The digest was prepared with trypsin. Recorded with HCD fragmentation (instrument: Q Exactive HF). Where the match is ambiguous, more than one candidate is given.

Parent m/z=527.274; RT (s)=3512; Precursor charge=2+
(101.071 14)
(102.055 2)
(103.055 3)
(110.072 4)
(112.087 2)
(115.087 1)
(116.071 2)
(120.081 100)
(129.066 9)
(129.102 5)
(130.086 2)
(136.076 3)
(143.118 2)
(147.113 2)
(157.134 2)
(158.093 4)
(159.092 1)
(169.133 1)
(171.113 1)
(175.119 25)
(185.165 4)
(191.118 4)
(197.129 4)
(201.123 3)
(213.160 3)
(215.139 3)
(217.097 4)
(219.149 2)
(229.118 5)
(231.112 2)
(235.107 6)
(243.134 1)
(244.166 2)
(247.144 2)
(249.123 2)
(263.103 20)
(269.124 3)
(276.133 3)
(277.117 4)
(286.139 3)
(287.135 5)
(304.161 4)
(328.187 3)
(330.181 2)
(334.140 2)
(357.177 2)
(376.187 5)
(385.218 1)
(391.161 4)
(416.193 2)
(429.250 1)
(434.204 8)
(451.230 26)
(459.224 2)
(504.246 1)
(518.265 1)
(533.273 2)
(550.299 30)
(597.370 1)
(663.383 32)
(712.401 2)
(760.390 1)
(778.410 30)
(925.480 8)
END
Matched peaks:
175.119 → y1 +R
304.161 → y2 +E
451.230 → y3 +F
550.299 → y4 +V
663.383 → y5 +L
778.410 → y6 +D
925.480 → y7 +F
129.066 → b2 +GA
276.133 → b3 +F
391.161 → b4 +D
504.246 → b5 +L
158.093 → y1-NH3
287.135 → y2-NH3
434.204 → y3-NH3
533.273 → y4-NH3
101.071 → a2
518.265 → p-H2O^2
185.165 → LV-CO internal
201.123 → DL-CO internal
213.160 → LV internal
219.149 → VF-CO internal
229.118 → DL internal
235.107 → FD-CO internal
247.144 → VF internal
249.123 → FE-CO internal
263.103 → FD internal
277.117 → FE internal
328.187 → DLV internal
334.140 → AFD internal
376.187 → FDL internal
102.055 → E immonium
112.087 → R-NH3 immonium
120.081 → F immonium
Candidate sequences:
- GAFDLVFER | 99%
Modifications: none | Molecular formula: C49H72N12O14 | Monoisotopic mass: 1052.5291 Da | Explained intensity: 84% | Order not shown by the fragments: G1-A2